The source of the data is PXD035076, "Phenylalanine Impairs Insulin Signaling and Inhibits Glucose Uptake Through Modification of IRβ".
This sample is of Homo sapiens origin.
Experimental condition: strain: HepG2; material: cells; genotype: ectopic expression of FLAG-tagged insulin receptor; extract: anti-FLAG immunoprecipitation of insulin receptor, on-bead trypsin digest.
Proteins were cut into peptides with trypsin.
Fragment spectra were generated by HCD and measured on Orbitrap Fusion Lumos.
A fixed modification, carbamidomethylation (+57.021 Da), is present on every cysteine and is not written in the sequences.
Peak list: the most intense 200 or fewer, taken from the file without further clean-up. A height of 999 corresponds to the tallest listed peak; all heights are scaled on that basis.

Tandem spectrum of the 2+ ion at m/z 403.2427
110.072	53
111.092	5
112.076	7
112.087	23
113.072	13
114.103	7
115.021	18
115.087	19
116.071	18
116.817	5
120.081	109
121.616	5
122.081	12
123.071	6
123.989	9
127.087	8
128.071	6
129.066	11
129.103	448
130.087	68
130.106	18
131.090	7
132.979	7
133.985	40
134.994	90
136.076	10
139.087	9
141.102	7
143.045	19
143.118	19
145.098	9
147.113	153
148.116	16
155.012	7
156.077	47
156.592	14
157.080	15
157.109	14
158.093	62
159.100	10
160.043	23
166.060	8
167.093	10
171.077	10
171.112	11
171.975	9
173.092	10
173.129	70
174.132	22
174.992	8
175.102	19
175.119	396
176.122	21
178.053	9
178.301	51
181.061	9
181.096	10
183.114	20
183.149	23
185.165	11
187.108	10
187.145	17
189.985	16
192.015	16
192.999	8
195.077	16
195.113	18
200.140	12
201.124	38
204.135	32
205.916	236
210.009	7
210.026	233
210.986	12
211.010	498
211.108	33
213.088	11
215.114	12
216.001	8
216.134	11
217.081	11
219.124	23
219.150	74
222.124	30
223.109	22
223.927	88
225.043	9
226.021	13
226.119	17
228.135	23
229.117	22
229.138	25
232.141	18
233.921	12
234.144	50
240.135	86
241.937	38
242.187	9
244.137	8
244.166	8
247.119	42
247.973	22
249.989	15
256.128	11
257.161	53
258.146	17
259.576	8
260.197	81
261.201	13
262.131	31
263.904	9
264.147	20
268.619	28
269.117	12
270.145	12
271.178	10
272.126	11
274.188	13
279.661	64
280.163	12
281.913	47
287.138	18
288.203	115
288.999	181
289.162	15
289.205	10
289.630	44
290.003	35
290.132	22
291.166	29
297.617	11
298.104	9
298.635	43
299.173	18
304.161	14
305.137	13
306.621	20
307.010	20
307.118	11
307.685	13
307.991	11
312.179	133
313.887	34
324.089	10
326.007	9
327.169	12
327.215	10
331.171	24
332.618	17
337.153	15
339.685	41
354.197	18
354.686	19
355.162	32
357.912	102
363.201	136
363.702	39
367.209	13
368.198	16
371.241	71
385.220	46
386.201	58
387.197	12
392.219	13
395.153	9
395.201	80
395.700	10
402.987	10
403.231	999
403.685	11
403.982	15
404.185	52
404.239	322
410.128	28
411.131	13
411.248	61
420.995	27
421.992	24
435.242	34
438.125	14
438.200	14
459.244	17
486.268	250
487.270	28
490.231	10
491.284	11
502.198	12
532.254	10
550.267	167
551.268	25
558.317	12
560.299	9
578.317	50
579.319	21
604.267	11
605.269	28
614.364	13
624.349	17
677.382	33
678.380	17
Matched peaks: y1-H2O (129.103) | y1 (147.113) | y1-NH3 (130.087) | y6 (578.317) | y7 (677.382) | y2 (204.135) | y3 (291.166) | y6 isotope (579.319) | y1-H2O isotope (130.106) | y7 isotope (678.380) | y1 isotope (148.116) | y5 (491.284) | y2-NH3 (187.108) | y6-H2O (560.299) | y1-NH3 isotope (131.090)
Top candidate: KVSSLSGK
Estimated confidence: 90%
Alternatives: none
Calculated monoisotopic mass: 804.4705 Da
Bonds covered: 6 of 7
From protein: MAX gene-associated protein (MGA, Q8IWI9)
Location: 2498-2505
Species: Homo sapiens
Residues whose order the peaks leave open: S4-L5